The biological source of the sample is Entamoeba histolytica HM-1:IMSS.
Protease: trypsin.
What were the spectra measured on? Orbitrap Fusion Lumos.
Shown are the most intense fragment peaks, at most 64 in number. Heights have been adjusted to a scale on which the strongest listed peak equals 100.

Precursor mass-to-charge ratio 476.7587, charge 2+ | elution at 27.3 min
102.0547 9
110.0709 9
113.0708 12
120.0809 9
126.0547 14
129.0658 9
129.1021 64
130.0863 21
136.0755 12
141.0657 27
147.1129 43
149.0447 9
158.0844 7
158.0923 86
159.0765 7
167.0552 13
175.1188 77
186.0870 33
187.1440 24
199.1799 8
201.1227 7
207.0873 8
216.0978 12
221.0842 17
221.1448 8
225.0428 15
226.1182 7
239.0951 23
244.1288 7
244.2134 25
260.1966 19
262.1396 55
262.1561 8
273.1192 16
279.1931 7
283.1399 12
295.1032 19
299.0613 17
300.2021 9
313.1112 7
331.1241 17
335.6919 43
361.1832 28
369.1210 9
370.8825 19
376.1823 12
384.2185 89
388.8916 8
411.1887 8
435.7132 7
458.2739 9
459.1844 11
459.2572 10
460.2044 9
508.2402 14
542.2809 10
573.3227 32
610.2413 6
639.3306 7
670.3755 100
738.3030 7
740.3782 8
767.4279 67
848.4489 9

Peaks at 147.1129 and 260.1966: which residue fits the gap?
The interval measures 113.0837 and matches leucine or isoleucine (L/I), residue mass 113.0841.

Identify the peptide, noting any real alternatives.
NAPPPSELK
Match confidence: very strong, 99%
Competing matches: none close

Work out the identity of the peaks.
102.0547 imm. E, 129.1021 y(1)-18, 130.0863 y(1)-17, 147.1129 y(1), 158.0923 a(2), 186.0870 b(2), 260.1966 y(2), 283.1399 b(3), 335.6919 y(6)^2, 384.2185 y(7)^2, 411.1887 int. PPSE, 508.2402 int. PPPSE, 573.3227 y(5), 670.3755 y(6), 767.4279 y(7)

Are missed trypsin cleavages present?
The peptide contains none.

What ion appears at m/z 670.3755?
The peak at m/z 670.3755 is y(6): the last 6 residues (PPSELK), charge 1+.